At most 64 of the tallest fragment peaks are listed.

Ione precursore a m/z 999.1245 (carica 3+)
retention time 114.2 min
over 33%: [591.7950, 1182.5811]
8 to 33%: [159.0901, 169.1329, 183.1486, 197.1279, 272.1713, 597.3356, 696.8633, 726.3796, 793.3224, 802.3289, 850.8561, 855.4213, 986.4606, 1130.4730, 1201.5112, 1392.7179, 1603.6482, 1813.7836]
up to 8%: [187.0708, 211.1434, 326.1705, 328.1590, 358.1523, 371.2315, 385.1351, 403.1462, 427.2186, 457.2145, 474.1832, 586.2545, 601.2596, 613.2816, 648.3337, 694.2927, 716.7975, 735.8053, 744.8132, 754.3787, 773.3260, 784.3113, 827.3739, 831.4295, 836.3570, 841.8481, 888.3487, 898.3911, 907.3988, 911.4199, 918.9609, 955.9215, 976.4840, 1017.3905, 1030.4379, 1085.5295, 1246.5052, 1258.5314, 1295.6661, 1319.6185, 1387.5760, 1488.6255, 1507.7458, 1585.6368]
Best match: GNWGDDKDELAGETDPLPVMEEPEVPR
Reliability: very high, 99%
PTMs: none
Formula: C128H195N33O48S
Monoisotopic mass: 2994.3553 Da
Bond coverage: 18 of 26
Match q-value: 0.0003
Measured neutral mass: 2994.352 Da
Stretches of unproven order: G1-W3, G4-K7, P23-V25, P26-R27
Fragment annotation:
159.0901  imm W
169.1329  PV-CO internal
183.1486  PL-CO internal
187.0708  GE internal
197.1279  PV internal
211.1434  PL internal
272.1713  y2
326.1705  DPL internal
358.1523  b3
403.1462  GETD internal
427.2186  TDPL internal
457.2145  PVME internal
474.1832  DDKD internal
586.2545  PVMEE internal
591.7950  y10++
597.3356  y5
601.2596  b11++
648.3337  y11++
694.2927  b13++
696.8633  y12++
726.3796  y6
735.8053  b14-H2O++
744.8132  b14++
754.3787  y13++
773.3260  b7
793.3224  b15-H2O++
802.3289  b15++
841.8481  b16-H2O++
850.8561  b16++
855.4213  y7
888.3487  b8
898.3911  b17-H2O++
907.3988  b17++
955.9215  b18++
986.4606  y8
1017.3905  b9
1085.5295  y9
1130.4730  b10
1182.5811  y10
1201.5112  b11
1258.5314  b12
1295.6661  y11
1319.6185  y24++
1387.5760  b13
1392.7179  y12
1488.6255  b14
1507.7458  y13
1585.6368  b15-H2O
1603.6482  b15
1813.7836  b17

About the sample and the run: The sample originates from Heligmosomoides polygyrus bakeri. L4 larvae collected 6 days post infection, cultured in vitro by sex; excretory-secretory proteins trypsin digested; LC-MS/MS on LTQ Orbitrap Elite (HCD); Mascot search against NCBInr Nematoda. Sample details: material: excretory-secretory products; time: L4 stage (6 days post infection). The protease used was trypsin. Spectrometer: LTQ Orbitrap Elite.